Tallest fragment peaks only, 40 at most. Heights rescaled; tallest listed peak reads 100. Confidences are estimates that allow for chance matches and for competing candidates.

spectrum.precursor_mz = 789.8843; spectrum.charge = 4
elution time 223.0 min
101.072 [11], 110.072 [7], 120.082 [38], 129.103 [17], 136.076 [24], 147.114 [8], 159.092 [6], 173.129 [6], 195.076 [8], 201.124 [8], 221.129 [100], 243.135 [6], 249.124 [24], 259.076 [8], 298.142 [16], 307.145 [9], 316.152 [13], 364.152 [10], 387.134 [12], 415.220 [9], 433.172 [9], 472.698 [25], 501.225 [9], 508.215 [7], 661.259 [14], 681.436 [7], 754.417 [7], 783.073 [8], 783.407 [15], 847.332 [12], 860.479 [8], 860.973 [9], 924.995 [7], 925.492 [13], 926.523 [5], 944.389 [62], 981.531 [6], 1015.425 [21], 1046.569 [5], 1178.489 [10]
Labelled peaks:
y1 147.114
y2 307.145
y4 501.225
y5 661.259
y6 847.332
y7 944.389
y7^2 472.698
y8 1015.425
y8^2 508.215
y9 1178.489
b2 249.124
b3 364.152
y1-H2O 129.103
b4-H2O 433.172
a2 221.129
SI-CO internal 173.129
SI internal 201.124
IE internal 243.135
DSI-H2O internal 298.142
DSI internal 316.152
DSIV internal 415.220
PKKDVL internal 681.436
H immonium 110.072
F immonium 120.082
Y immonium 136.076
W immonium 159.092
Match: TFDSIVMDPKKDVLIEFYAPWC(cam)GHC(cam)K
Estimated confidence: highly likely
Mods: carbamidomethylation on C22 and carbamidomethylation on C25; Molecular formula: C144H214N34O40S3; Calculated mass: 3155.4919 Da; Matched intensity: 80%; Protein match: Protein disulfide-isomerase A4 (PDIA4, P13667); Residues the ladder does not order: T1-F2, S4-F17, G23-H24

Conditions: The biological source of the sample is Homo sapiens. Recorded for this sample: material: cell line; strain: OVCA433. The enzyme used for digestion was trypsin. The experiment used HCD for fragmentation.